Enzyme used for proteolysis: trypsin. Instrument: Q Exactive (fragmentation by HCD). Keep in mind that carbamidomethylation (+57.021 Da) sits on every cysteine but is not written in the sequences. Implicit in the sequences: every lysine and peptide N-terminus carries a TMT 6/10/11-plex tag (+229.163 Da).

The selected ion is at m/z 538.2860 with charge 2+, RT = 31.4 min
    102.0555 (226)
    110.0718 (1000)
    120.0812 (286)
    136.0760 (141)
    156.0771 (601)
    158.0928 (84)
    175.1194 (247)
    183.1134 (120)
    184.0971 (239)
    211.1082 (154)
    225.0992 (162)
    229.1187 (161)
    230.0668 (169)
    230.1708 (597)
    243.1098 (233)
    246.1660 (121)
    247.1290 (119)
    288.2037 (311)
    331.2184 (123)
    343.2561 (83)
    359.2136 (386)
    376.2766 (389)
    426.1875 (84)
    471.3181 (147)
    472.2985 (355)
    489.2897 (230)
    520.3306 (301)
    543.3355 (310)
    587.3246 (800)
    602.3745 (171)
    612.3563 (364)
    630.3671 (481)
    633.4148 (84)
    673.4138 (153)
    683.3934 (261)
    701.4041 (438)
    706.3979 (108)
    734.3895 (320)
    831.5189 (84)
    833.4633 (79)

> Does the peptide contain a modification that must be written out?
No reportable modification.

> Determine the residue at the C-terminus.
The residue is histidine (H).

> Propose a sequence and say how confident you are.
- ELDFVSH - 0.99

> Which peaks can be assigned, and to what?
imm. H 110.0718 | b3 587.3246 | y1 156.0771 | tag ion 230.1708 | b1 359.2136 | b2 472.2985 | b4 734.3895 | imm. F 120.0812 | y2 243.1098 | imm. E 102.0555 | y2-H2O 225.0992 | internal LD 229.1187 | a1 331.2184 | a4 706.3979 | b5 833.4633

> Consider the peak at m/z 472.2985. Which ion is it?
The ion at m/z 472.2985 is b2, corresponding to the first 2 residues (EL), charge 1+.

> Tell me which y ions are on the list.
y1 and y2.

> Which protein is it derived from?
Nucleobindin-1 (NUCB1, Q02818), residues 88 to 94.